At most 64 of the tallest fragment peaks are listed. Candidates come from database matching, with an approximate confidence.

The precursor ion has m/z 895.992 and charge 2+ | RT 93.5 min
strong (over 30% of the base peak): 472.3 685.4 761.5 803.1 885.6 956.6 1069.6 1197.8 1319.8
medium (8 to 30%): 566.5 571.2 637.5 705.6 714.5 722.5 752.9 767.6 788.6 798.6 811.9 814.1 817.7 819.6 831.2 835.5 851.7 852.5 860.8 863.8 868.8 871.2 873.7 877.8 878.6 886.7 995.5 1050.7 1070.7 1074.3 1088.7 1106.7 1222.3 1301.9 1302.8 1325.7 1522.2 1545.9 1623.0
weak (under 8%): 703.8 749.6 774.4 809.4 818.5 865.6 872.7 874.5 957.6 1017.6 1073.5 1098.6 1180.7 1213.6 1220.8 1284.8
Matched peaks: y4 (472.3); y6 +NV (685.4); y7 +I (798.6); y8 +S (885.6); y9 +A (956.6); y10 +L (1069.6); y11 +Q (1197.8); y12 +Q (1325.7); y14++ +PV (761.5); y15 +T (1623.0); y15++ (811.9); y16++ +P (860.8); b7 (722.5); b8 +L (835.5); b11 +ASI (1106.7); b12 +N (1220.8); b13 +V (1319.8); b15 +PE (1545.9); y11-NH3 (1180.7); y15-H2O++ (803.1); y16-H2O++ (851.7); b7-NH3 (705.6); b11-H2O (1088.7); b13-H2O (1301.9); a9 (878.6); y8 isotope (886.7); y9 isotope (957.6); y10 isotope (1070.7); b13-H2O isotope (1302.8)
Match: APTPVQQLASINVPEAR, 99%
Calculated mass: 1789.9686 Da
Backbone bonds with an ion: 13 of 16
Source protein: Ribosome-recycling factor (frr, A6QGF9)
Location: 46-62
Taxon: Staphylococcus aureus
Measured neutral mass: 1789.969 Da
Residues whose order the peaks leave open: P4-V5, P14-E15, A16-R17

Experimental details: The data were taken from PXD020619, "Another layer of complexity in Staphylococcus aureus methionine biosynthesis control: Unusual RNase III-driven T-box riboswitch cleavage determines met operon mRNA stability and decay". Taxon: Staphylococcus aureus subsp. aureus str. Newman. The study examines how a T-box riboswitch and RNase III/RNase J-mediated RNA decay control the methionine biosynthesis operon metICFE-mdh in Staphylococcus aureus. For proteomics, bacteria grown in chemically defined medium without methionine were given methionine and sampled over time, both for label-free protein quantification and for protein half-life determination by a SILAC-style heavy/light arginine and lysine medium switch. Proteins were digested with trypsin. Peptides were fragmented with CID. Low-resolution MS/MS; allow 0.5 m/z on fragment masses.